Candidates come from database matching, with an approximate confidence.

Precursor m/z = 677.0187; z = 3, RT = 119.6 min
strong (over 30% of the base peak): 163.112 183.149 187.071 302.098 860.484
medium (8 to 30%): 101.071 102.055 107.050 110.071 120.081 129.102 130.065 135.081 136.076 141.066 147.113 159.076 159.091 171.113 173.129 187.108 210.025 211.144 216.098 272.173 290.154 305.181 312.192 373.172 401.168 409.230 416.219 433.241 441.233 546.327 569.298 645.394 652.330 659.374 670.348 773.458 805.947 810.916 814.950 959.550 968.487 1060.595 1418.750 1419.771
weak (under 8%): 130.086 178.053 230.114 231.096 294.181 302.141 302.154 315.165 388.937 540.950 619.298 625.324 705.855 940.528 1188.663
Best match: GEDVPLTEQTVSQVLQSAK
P(correct): 99%
PTMs: none
Molecular formula: C86H145N23O33
Theoretical neutral mass: 2028.0375 Da
Error: -1.6 ppm
Source protein: Coatomer subunit zeta-1 (COPZ1, P61923)
Protein positions: 150-168
Fragment ions:
101.071 → imm. Q
102.055 → imm. E
129.102 → y1-H2O
130.086 → y1-NH3
147.113 → y1
159.076 → a2
187.071 → b2
294.181 → internal PLT-H2O
302.098 → b3
305.181 → y3
312.192 → internal PLT
315.165 → internal VSQ
373.172 → a4
401.168 → b4
416.219 → y4-NH3
433.241 → y4
441.233 → internal PLTE
546.327 → y5
645.394 → y6
773.458 → y7
805.947 → y15-H2O^2
814.950 → y15^2
860.484 → y8
959.550 → y9
1060.595 → y10
1188.663 → y11
1418.750 → y13

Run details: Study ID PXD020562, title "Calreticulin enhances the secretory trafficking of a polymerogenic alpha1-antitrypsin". Taxon: Homo sapiens. Recorded for this sample: strain: Huh7.5; material: hepatoma cells; treatment: transfected with eYFP-ATZ; extract: GFP-Trap pull-down of eYFP-ATZ. The protease here was trypsin. Fragmentation type: HCD.